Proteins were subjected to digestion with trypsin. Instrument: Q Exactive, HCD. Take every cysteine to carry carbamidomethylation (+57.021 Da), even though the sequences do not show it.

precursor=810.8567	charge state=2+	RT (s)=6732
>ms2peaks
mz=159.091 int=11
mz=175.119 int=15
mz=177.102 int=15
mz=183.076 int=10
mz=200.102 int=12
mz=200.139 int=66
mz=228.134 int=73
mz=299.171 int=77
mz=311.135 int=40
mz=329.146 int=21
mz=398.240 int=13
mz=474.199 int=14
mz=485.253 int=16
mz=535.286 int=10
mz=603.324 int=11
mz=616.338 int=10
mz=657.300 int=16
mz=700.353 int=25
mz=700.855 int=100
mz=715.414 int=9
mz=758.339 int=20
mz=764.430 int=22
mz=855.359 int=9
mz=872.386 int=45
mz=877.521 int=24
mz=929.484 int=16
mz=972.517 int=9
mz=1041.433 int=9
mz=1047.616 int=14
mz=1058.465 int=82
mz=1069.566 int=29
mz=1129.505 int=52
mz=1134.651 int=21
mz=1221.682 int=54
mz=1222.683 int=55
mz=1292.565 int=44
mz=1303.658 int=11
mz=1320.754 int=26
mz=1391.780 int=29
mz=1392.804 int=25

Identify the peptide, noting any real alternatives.
EAQYAWNTGDFYR (confident)

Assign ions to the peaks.
159.091: imm W, 175.119: y1, 183.076: b2-18, 311.135: b3-18, 329.146: b3, 474.199: b4-18, 485.253: y3, 657.300: y5, 758.339: y6, 855.359: y7-17, 872.386: y7, 1041.433: y8-17, 1058.465: y8, 1129.505: y9, 1292.565: y10
Likely also present: NIAVSSGILGFADVKK (2+), giving 228.134: b2, 299.171: b3, 398.240: b4, 764.430: y7, 1047.616: y10, 1134.651: y11, 1221.682: y12, 1320.754: y13, 1391.780: y14